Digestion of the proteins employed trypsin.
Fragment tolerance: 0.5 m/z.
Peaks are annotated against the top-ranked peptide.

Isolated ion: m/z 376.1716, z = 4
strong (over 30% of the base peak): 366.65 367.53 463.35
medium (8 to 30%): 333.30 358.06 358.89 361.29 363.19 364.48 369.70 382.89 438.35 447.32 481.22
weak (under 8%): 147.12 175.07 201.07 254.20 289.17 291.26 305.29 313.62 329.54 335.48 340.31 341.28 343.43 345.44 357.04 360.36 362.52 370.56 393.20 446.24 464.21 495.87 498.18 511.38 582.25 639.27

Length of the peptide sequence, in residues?
A total of 12 residues.

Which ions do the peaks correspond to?
147.12 (y1) | 333.30 (y5(2+)) | 382.89 (y6(2+)) | 447.32 (y7(2+)) | 511.38 (y8(2+)) | 481.22 (b4) | 369.70 (b6(2+)) | 438.35 (y7-18(2+)) | 463.35 (y11(3+) or b4-18)

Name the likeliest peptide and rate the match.
DHLDQEVDHHEK (confidence 0.99)